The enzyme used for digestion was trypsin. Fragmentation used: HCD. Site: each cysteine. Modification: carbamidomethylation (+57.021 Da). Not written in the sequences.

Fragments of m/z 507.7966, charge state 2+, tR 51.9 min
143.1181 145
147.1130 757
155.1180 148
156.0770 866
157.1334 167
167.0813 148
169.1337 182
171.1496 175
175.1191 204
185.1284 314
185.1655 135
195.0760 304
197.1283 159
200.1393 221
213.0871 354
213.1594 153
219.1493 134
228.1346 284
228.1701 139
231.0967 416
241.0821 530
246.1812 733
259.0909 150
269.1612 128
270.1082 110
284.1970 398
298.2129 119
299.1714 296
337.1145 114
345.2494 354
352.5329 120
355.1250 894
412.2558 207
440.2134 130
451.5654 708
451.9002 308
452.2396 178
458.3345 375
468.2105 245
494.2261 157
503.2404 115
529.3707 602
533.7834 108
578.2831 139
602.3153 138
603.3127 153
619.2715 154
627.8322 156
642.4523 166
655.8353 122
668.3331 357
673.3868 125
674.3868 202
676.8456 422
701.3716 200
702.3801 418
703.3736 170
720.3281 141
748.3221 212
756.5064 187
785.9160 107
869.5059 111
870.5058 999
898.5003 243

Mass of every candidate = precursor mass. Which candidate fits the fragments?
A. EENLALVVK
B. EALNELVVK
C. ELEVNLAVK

Selected: A, EENLALVVK. b and y ions that find a matching peak: 7 for A, 4 for B and 2 for C.

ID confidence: 0.99
Fragment annotation:
* 147.1130 = y1
* 228.1701 = y2-H2O
* 231.0967 = a2
* 241.0821 = b2-H2O
* 246.1812 = y2
* 259.0909 = b2
* 284.1970 = int(ALV)
* 298.2129 = int(LAL)
* 299.1714 = int(NLA)
* 345.2494 = y3
* 355.1250 = b3-H2O
* 412.2558 = int(NLAL)
* 458.3345 = y4
* 468.2105 = b4-H2O
* 529.3707 = y5
* 642.4523 = y6